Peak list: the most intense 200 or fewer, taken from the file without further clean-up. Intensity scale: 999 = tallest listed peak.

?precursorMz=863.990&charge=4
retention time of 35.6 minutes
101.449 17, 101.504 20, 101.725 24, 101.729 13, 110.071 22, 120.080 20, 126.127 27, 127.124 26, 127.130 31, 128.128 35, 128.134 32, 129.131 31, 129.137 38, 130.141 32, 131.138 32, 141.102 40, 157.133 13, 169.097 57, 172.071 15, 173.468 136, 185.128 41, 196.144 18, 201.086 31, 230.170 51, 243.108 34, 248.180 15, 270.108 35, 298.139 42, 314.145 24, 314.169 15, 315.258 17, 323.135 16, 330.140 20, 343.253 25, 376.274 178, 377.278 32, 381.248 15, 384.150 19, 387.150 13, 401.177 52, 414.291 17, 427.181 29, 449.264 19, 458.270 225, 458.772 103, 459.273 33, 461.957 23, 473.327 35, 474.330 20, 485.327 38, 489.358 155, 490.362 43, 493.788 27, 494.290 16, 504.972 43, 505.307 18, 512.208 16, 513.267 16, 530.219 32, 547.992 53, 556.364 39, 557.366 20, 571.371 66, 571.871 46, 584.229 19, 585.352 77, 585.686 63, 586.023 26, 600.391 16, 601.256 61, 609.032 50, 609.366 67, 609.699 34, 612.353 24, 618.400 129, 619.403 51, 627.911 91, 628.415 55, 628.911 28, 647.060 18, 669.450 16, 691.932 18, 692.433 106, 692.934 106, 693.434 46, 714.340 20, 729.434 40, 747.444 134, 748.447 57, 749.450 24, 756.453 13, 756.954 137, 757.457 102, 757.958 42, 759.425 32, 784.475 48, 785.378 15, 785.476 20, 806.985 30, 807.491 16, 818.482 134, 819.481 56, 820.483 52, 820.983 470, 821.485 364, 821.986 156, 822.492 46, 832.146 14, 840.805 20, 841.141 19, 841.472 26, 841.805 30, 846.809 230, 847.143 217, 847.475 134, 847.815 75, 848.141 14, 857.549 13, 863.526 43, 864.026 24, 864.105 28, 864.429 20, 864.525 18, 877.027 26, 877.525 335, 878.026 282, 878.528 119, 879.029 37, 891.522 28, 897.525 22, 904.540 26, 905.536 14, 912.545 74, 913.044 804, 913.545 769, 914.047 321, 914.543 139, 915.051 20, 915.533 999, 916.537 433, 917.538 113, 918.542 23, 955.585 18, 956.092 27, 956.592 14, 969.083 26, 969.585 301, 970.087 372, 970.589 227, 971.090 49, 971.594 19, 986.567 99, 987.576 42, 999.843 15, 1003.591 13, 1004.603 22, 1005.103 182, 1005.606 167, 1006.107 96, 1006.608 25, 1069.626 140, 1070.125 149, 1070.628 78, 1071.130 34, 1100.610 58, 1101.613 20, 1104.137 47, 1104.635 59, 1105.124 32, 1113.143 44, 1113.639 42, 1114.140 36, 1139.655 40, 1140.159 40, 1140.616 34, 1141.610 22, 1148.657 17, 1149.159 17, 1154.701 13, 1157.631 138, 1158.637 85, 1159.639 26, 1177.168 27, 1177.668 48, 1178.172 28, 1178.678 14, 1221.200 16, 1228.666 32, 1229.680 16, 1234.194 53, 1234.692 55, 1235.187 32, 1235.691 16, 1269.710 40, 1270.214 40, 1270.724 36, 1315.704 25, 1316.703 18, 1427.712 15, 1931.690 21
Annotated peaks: y1 +K(+229.16) 376.274, y2 +L 489.358, y3 +E 618.400, y4 +E 747.444, y5 +A 818.482, y6 +P 915.533, y6++ 458.270, y7 +A 986.567, y7++ 493.788, y8 +N 1100.610, y9 +G 1157.631, y10 +A 1228.666, y11 +S 1315.704, b1 +(+229.16)-I 343.253, b2 +A 414.291, b3 +A 485.327, b4 +A 556.364, b5 +I 669.450, b6 +D 784.475, b7++ +K(+229.16) 571.371, b8++ +L 627.911, b9++ +E 692.433, b10++ +E 756.954, b11++ +Q 820.983, b12++ +I 877.525, b13++ +A 913.044, b14++ +I 969.585, b15++ +A 1005.103, b16++ +E 1069.626, b17++ +S 1113.143, b18++ +A 1148.657, b19++ +G 1177.168, b20++ +N 1234.194, b21++ +A 1269.710, y3-H2O 600.391, y4-H2O 729.434, y6-H2O 897.525, y6-H2O++ 449.264, y9-NH3 1140.616, y12-NH3 1427.712, b17-H2O++ 1104.137, b18-H2O++ 1139.655, a1 315.258, internal-AP-CO 141.102, internal-AI-CO 157.133, internal-AP 169.097, internal-GN 172.071, internal-AI 185.128, internal-AE 201.086, internal-AGN 243.108, internal-PAE 298.139, internal-AGNA 314.145, internal-IAE 314.169, internal-SAGN 330.140, internal-EEQ 387.150, internal-PAEE 427.181, intact tag 230.170, reporter ion 126.127, reporter ion 127.124, reporter ion 127.130, reporter ion 128.128, reporter ion 128.134, reporter ion 129.131, reporter ion 129.137, reporter ion 130.141, reporter ion 131.138, y1 13C 377.278, y6++ 13C 458.772, y6++ 13C2 459.273, y2 13C 490.362, y7++ 13C 494.290, b4 13C 557.366, b7++ 13C 571.871, y3 13C 619.403, b8++ 13C 628.415, b8++ 13C2 628.911, b9++ 13C 692.934, b9++ 13C2 693.434, y4 13C 748.447, y4 13C2 749.450, b10++ 13C 757.457, b10++ 13C2 757.958, b6 13C 785.476, y5 13C 819.481, y5 13C2 820.483, b11++ 13C 821.485, b11++ 13C2 821.986, b11++ 13C3 822.492, b12++ 13C 878.026, b12++ 13C2 878.528, b12++ 13C3 879.029, b13++ 13C 913.545, b13++ 13C2 914.047, b13++ 13C3 914.543, y6 13C 916.537, y6 13C2 917.538, y6 13C3 918.542, b14++ 13C 970.087, b14++ 13C2 970.589, b14++ 13C3 971.090, y7 13C 987.576, b15++ 13C 1005.606, b15++ 13C2 1006.107, b15++ 13C3 1006.608, b16++ 13C 1070.125, b16++ 13C2 1070.628, b16++ 13C3 1071.130, y8 13C 1101.613, b17-H2O++ 13C 1104.635, b17++ 13C 1113.639, b17++ 13C2 1114.140, b18-H2O++ 13C 1140.159, y9-NH3 13C 1141.610, b18++ 13C 1149.159, y9 13C 1158.637, y9 13C2 1159.639, b19++ 13C 1177.668, b19++ 13C2 1178.172, b19++ 13C3 1178.678, y10 13C 1229.680, b20++ 13C 1234.692, b20++ 13C2 1235.187, b20++ 13C3 1235.691, b21++ 13C 1270.214, b21++ 13C2 1270.724, y11 13C 1316.703
Ranked matches:
* (+229.16)-IAAAIDK(+229.16)LEEQIAIAESAGNAPAEELK(+229.16) (99%)
Chemical formula: C144[13C]12H261N34[15N]3O49
Share of listed intensity explained: 82%
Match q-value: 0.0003
Protein: Tubulin-specific chaperone A (CTHT_0054210, G0SBN5)
Protein positions: 78-104
Taxon: Chaetomium thermophilum
Residues the ladder does not order: none

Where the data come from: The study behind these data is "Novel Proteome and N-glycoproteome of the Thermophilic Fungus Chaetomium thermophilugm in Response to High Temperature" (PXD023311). Sample species: Thermochaetoides thermophila. Experimental condition: strain: CGMCC 3.17990; material: mycelium; medium: CCM medium; time: 3 days growth; temperature: 30, 50 and 55 °C mixed in one TMT set; fraction: 1. Protein cleavage by trypsin. For these measurements the instrument was Q Exactive Plus and fragmentation was done by HCD.